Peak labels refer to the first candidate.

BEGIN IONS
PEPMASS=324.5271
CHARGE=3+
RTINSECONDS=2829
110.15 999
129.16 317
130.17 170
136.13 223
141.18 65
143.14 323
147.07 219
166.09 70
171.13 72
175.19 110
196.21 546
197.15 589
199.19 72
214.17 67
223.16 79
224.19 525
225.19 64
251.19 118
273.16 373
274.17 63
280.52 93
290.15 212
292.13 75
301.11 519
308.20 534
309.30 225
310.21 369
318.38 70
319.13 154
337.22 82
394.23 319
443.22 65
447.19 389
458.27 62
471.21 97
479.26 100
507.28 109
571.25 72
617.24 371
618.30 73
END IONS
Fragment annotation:
imm H 110.15
y1-H2O 129.16
imm Y 136.13
y1 147.07
a2 214.17
y3++ or b2-H2O 224.19
y4++ 280.52
y2-H2O 292.13
y2 310.21
b3-H2O 337.22
y3 447.19
b5-H2O 507.28
y5 617.24
y5 isotope 618.30
Proposed sequence: QLLGLHYK
Confidence in the match: firm, 99%
Calculated monoisotopic mass: 970.5600 Da | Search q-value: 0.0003 | Measured neutral mass: 970.559 Da | Order not fixed by the main ion series: Q1-L3

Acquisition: Sample species: Salmonella phage SPN3US. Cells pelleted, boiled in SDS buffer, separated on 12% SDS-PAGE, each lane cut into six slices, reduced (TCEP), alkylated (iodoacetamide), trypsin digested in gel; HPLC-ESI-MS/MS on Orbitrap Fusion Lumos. Conditions of this sample: material: cells; medium: M9CA medium with glucose. Enzymatic digestion was performed using trypsin. The experiment used Orbitrap Fusion Lumos as its mass spectrometer. Fragments were measured at unit resolution, so match them within 0.5 m/z.